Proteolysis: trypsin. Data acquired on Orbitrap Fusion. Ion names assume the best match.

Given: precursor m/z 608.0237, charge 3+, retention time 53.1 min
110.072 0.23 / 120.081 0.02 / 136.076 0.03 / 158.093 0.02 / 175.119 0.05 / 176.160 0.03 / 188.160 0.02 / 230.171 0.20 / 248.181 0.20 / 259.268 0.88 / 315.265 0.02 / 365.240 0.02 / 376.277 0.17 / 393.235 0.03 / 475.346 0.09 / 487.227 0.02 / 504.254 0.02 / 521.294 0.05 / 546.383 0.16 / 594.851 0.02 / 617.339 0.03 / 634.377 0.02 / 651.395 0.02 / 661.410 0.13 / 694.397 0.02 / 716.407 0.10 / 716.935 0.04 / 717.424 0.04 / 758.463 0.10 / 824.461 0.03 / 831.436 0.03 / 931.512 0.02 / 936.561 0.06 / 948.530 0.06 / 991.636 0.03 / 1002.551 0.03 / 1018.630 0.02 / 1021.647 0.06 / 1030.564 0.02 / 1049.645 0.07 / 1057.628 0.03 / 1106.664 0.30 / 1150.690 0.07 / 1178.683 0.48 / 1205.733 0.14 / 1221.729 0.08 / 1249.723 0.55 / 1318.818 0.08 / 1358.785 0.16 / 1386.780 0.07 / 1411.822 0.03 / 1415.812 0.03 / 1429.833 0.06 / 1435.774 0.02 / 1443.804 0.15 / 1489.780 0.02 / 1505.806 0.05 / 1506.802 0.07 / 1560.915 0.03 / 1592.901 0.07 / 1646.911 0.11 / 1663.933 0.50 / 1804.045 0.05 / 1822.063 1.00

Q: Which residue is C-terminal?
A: Arginine (R)

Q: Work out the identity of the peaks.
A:
- Imm-Y, 136.08
- y1-NH3, 158.09
- y1, 175.12
- whole tag, 230.17
- a1, 365.24
- b1, 393.24
- y4-NH3, 487.23
- y4, 504.25
- b2, 521.29
- y8(2+), 594.85
- y5, 617.34
- b3, 634.38
- y9(2+), 651.40
- y6, 716.41
- b8(2+), 716.94
- y7, 831.44
- b4, 991.64
- b5, 1106.66
- b6, 1205.73
- b7, 1318.82
- y10-H2O, 1411.82
- y10, 1429.83
- b9, 1560.92
- precursor, 1822.06

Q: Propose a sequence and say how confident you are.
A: [TMT6plex]-YQIK[TMT6plex]DVINQSR
Probability correct: 0.99

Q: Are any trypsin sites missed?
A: 1, namely after K4.